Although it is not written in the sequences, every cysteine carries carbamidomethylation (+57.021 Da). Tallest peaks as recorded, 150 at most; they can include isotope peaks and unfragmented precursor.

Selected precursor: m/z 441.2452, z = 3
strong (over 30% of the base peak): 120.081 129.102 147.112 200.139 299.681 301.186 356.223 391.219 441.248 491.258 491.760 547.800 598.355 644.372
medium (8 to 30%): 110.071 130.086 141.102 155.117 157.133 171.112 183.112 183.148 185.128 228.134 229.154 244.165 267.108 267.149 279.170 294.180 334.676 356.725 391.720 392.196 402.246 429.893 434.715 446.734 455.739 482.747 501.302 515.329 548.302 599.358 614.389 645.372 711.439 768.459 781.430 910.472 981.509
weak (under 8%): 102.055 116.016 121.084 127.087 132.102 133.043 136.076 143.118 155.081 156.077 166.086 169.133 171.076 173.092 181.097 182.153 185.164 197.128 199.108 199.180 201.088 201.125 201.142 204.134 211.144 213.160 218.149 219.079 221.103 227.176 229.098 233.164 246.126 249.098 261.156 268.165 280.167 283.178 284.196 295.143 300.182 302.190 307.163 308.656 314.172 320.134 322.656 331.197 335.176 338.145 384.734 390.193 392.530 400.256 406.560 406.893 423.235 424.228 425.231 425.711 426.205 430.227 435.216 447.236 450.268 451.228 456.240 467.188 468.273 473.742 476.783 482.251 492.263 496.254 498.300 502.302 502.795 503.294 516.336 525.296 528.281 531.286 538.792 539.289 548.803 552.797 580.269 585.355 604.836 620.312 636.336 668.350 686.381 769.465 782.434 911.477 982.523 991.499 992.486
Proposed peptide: NIIAEHEIRNI
Estimated confidence: high
Modified residues: none; Molecular formula: C57H96N18O18; Monoisotopic mass: 1320.7150 Da; Precursor error: -0.9 ppm; Bond coverage: 9 of 10; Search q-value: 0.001; From protein: Ankyrin repeat and sterile alpha motif domain-containing protein 1B (ANKS1B, Q7Z6G8); Location: 1123-1133; Taxon: Homo sapiens; Precursor neutral mass: 1320.714 Da; Peptide ends: one end was not made by the enzyme
Peak annotations:
* 132.10 = y1
* 402.25 = y3
* 515.33 = y4
* 644.37 = y5
* 781.43 = y6
* 391.22 = y6 2+
* 910.47 = y7
* 455.74 = y7 2+
* 981.51 = y8
* 491.26 = y8 2+
* 547.80 = y9 2+
* 228.13 = b2
* 538.79 = b9 2+
* 498.30 = y4-NH3
* 446.73 = y7-H2O 2+
* 482.25 = y8-H2O 2+
* 482.75 = y8-NH3 2+
* 200.14 = a2
* 441.25 = p 3+
* 314.17 = internal IAE
* 320.13 = internal AEH-H2O
* 338.15 = internal AEH
* 451.23 = internal IAEH
* 467.19 = internal AEHE
* 102.06 = imm. E
* 110.07 = imm. H
* 201.14 = a2 isotope
* 391.72 = y6 2+ isotope
* 447.24 = y7-H2O 2+ isotope
* 456.24 = y7 2+ isotope
* 491.76 = y8 2+ isotope
* 492.26 = y8 2+ 2nd isotope
* 516.34 = y4 isotope
* 539.29 = b9 2+ isotope
* 548.30 = y9 2+ isotope
* 548.80 = y9 2+ 2nd isotope
* 645.37 = y5 isotope
* 782.43 = y6 isotope
* 911.48 = y7 isotope

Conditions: The sample was obtained from Homo sapiens. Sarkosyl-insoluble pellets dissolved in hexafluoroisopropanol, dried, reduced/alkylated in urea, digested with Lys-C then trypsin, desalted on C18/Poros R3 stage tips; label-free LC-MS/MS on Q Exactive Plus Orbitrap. Experimental condition: material: brain; extract: sarkosyl-insoluble fraction; method: label-free LC-MS/MS, Q Exactive Plus. For digestion, trypsin was used. Peptides were fragmented with HCD.